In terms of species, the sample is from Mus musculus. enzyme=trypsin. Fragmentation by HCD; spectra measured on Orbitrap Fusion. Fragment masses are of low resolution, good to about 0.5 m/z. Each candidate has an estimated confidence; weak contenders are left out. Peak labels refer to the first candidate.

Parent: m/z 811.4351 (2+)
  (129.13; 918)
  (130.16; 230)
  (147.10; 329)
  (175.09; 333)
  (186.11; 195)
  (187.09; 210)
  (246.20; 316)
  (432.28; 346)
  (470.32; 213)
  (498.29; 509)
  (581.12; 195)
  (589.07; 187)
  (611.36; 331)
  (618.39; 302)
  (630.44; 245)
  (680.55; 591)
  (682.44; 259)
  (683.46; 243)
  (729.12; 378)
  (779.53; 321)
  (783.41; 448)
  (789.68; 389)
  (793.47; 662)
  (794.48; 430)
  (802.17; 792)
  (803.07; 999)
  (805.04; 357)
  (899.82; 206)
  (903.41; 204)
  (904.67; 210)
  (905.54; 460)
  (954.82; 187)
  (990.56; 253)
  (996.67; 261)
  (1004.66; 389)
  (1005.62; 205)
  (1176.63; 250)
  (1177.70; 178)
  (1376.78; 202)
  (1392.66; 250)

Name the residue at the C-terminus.
Lysine, written K.

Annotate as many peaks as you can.
129.13  y1-H2O
802.17  p-H2O 2+
905.54  y9
1004.66  y10
432.28  y4
147.10  y1
246.20  y2
618.39  y6
1392.66  y14
1176.63  y12
630.44  b13-H2O 2+
1005.62  y10 13C
903.41  b9
1376.78  b14
589.07  y12 2+
1177.70  y12 13C

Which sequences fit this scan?
KTSEGDVSVTSVSVVK
P(correct): 99%
Also possible: -

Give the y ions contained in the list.
y1, y2, y4, y6, y9, y10, y12 and y14.